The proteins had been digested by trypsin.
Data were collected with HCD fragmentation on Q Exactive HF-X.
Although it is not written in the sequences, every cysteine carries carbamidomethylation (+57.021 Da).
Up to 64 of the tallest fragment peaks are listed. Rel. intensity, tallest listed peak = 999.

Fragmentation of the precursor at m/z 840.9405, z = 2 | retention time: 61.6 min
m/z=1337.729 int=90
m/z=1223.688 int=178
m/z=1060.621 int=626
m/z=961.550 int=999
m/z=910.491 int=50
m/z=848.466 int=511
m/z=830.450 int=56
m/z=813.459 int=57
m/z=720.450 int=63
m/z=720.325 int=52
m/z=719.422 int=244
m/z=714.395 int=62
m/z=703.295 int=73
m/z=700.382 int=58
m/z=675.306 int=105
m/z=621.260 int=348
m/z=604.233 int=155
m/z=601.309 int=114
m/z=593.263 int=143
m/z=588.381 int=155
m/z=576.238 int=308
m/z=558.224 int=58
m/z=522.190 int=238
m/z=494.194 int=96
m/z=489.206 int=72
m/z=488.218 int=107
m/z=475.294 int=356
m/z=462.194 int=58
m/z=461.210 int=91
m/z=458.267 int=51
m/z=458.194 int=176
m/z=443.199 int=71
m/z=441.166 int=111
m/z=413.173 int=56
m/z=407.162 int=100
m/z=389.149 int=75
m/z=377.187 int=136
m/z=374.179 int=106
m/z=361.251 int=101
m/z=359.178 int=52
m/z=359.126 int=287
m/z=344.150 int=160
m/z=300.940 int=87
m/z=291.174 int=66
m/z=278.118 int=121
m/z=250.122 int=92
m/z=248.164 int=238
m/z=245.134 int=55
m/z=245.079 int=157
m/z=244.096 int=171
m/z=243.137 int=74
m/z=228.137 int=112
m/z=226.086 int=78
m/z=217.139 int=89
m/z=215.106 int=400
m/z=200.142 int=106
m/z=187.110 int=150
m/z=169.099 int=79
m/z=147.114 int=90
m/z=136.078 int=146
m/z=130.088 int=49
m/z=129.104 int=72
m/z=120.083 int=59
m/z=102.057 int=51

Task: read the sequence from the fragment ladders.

The neutral mass of the precursor (m/z 840.9405, 2+) is 1679.866 Da.

Here is the y series, read from the C-terminus and starting from water plus a proton (19.018):
y1 147.114: +128.096 = K
y2 248.164: +101.050 = T
y3 361.251: +113.087 = L/I
y4 475.294: +114.043 = N
y5 588.381: +113.087 = L/I
y6 719.422: +131.041 = M
y7 848.466: +129.044 = E
y8 961.550: +113.084 = L/I
y9 1060.621: +99.071 = V
y10 1223.688: +163.067 = Y
y11 1337.729: +114.041 = N
From the final y ion to the whole peptide (MH+): 343.14 = a gap, left open

b series, reading in from the N-terminus, initial value a proton (1.007):
b2 215.106: +214.099 = perhaps D + V (order unknown)
b3 344.150: +129.044 = E
b4 458.194: +114.044 = N
b5 621.260: +163.066 = Y
b6 720.325: +99.065 = V

Reading, N- to C-terminus: [214.099 Da]ENYVLEMLNLTK (unresolved stretches are given as masses). Any L could be I.

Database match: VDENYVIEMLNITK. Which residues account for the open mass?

- VD: calculated 214.095, observed 214.099
The peptide's calculated mass is 1679.844 Da.

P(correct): 0.99
Interpreted peaks:
Imm-E: 102.06
y1-H2O: 129.10
y1-NH3: 130.09
Imm-Y: 136.08
y1: 147.11
a2: 187.11
internal LN-CO: 200.14
b2: 215.11
internal ML-CO: 217.14
internal EN-H2O: 226.09
internal LN: 228.14
internal IE: 243.14
internal EN: 244.10
internal DE: 245.08
internal ML: 245.13
y2: 248.16
internal NY-CO: 250.12
internal NY: 278.12
b3: 344.15
internal DEN: 359.13
internal MLN: 359.18
y3: 361.25
internal IEM: 374.18
internal NYV: 377.19
internal ENY-H2O: 389.15
internal ENY: 407.16
b4-NH3: 441.17
b4: 458.19
y4-NH3: 458.27
y4: 475.29
internal DENY: 522.19
y5: 588.38
a5: 593.26
b5-NH3: 604.23
b5: 621.26
y6: 719.42
b6: 720.33
y7-H2O: 830.45
y7: 848.47
y8: 961.55
y9: 1060.62
y10: 1223.69
y11: 1337.73